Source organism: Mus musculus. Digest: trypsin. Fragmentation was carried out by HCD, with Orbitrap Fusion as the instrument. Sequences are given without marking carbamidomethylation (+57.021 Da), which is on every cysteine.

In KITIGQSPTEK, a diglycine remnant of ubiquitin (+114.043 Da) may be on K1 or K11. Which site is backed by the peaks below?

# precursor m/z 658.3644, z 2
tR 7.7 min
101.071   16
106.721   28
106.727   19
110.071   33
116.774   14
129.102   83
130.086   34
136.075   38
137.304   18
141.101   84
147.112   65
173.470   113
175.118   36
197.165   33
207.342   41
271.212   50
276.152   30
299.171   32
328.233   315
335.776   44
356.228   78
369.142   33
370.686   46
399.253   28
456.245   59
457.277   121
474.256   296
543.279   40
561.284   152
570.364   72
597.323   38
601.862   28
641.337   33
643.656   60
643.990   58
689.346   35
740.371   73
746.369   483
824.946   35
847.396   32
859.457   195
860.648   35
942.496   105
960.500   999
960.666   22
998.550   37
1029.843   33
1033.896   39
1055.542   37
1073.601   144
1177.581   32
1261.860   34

The site is K1, and the peptide is written K(gg)ITIGQSPTEK. A fit to y4 at 474.256, y7 at 746.369 and y9 at 960.500 is obtained with K1 and not with K11.

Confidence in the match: very high
Fragment assignments: {"101.07": "immonium Q", "129.10": "y1-H2O", "130.09": "y1-NH3", "147.11": "y1", "276.15": "y2", "299.17": "int IGQ", "328.23": "a2", "356.23": "b2", "456.25": "y4-H2O", "457.28": "b3", "474.26": "y4", "543.28": "y5-H2O", "561.28": "y5", "570.36": "b4", "689.35": "y6", "746.37": "y7", "859.46": "y8", "942.50": "y9-H2O", "960.50": "y9", "1073.60": "y10"}